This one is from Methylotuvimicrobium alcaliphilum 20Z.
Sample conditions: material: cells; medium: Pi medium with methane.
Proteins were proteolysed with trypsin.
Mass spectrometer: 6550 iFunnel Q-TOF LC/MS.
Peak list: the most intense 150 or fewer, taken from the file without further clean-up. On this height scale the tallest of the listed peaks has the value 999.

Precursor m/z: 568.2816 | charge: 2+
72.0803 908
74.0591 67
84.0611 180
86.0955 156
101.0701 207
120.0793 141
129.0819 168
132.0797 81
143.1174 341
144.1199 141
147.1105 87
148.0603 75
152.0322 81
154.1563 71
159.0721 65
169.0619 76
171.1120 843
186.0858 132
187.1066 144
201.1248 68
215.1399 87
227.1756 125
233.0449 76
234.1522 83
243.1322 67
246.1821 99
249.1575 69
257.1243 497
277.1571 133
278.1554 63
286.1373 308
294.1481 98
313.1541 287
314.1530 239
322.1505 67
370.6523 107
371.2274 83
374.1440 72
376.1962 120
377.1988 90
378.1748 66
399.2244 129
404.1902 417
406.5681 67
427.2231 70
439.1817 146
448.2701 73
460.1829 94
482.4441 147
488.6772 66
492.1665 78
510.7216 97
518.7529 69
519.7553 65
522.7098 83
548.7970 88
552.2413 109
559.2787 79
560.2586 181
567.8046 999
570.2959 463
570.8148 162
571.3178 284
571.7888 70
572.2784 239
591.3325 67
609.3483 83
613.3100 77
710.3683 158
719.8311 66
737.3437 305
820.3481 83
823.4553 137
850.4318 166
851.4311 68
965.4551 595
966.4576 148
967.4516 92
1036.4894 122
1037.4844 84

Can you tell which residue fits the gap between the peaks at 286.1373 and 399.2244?
gap=113.0871; residue=leucine or isoleucine (L/I); residue mass=113.0841

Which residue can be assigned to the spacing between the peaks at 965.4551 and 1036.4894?
A gap of 71.0343 fits alanine (A), residue mass 71.0371.

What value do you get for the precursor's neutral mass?
1134.549 Da, which is the difference m/z − 1.00728 multiplied by 2.

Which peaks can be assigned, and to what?
72.0803 -> immonium V | 86.0955 -> immonium L/I | 120.0793 -> immonium F | 143.1174 -> a2+ | 147.1105 -> y1+ | 171.1120 -> b2+ | 246.1821 -> y2+ | 286.1373 -> b3+ | 371.2274 -> a4+ | 399.2244 -> b4+ | 518.7529 -> y9++ | 559.2787 -> prec-H2O++ | 737.3437 -> y6+ | 850.4318 -> y7+ | 851.4311 -> y7+ iso1 | 965.4551 -> y8+ | 966.4576 -> y8+ iso1 | 1036.4894 -> y9+ | 1037.4844 -> y9+ iso1

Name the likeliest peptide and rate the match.
VADLDDNFVK [99%]